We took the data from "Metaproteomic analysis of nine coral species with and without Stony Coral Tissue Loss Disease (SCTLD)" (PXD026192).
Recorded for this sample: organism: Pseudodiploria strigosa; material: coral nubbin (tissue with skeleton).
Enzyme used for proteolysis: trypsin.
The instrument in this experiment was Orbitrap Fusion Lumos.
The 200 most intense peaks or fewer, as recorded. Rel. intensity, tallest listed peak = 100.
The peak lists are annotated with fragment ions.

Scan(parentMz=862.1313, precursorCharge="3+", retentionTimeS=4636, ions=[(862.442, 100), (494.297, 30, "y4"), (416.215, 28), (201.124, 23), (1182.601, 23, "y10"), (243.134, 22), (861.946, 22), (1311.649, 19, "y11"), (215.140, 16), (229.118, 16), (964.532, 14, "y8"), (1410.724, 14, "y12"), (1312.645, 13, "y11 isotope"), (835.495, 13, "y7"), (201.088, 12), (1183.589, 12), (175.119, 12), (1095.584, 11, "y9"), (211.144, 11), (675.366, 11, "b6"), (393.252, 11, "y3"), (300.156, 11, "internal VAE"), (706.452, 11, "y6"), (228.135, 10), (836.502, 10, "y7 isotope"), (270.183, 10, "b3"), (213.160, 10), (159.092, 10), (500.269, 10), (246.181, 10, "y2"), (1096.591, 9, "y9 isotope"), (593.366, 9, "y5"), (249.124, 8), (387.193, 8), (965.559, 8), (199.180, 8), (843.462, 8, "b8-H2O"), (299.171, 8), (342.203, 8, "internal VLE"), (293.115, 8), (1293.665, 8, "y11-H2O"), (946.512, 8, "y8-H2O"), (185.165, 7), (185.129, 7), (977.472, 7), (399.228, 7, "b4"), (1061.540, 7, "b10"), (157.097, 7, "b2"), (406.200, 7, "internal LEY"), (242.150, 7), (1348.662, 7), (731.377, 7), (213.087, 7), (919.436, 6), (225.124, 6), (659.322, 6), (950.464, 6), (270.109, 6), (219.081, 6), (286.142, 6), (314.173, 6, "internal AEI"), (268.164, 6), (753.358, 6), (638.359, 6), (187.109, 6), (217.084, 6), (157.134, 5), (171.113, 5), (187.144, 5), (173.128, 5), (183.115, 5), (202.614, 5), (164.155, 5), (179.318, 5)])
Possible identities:
1. GVLEYLSVAEIVESMEELVTFVK [0.90]
Explained intensity: 36% | Precursor neutral mass: 2583.372 Da | Order not shown by the fragments: G1-V2, Y5-L6, S7-E10, V22-K23